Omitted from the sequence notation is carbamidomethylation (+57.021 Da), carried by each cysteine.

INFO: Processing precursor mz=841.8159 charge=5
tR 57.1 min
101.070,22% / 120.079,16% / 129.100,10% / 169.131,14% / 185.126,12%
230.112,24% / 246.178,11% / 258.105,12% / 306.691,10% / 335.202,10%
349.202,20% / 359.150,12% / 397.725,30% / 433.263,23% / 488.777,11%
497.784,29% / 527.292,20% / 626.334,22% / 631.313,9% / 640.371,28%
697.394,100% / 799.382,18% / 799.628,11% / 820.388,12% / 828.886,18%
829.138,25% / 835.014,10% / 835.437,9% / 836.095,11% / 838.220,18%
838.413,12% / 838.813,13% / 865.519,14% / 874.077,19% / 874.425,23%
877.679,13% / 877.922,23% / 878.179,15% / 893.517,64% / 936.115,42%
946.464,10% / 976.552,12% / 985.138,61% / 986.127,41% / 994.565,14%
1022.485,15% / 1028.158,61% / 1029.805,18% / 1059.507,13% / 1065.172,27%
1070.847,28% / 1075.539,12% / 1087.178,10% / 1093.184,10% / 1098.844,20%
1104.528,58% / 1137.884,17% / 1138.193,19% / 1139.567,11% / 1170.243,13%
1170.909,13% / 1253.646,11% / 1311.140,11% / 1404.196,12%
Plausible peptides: {"LREQLGPVTQEFWDN[Deamidated]LEKETEGLRQEMSKDLEEVK": "50%", "LREQLGPVTQEFWDNLEKETEGLRQEMSKDLEEVK at M+1": "30%", "LREQLGPVTQEFWDNLEKETEGLRQ[Deamidated]EMSKDLEEVK": "10%"}
Protein: Apolipoprotein A-I (APOA1, P02647) | Residues: 84-118 | Observed mass: 4204.043 Da
Marked peaks for the leading candidate: y2 = 246.178, y16(2+) = 946.464, y16(3+) = 631.313, y19(2+) = 1139.567, y21(3+) = 836.095, y22(2+) = 1311.140, y22(3+) = 874.425, y23(2+) = 1404.196, y28(3+) = 1137.884, y29(3+) = 1170.243, b4 = 527.292, b5 = 640.371, b6 = 697.394, b6(2+) = 349.202, b7(2+) = 397.725, b8 = 893.517, b9 = 994.565, b9(2+) = 497.784, b11(2+) = 626.334, y1-H2O = 129.100, b9-H2O = 976.552, b9-H2O(2+) = 488.777, a8 = 865.519, parent-H2O(5+) = 838.220, parent-NH3(5+) = 838.413, immonium Q = 101.070, immonium F = 120.079

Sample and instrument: The sample was taken from Homo sapiens. Protein digestion was performed with trypsin. Peptides were fragmented with HCD.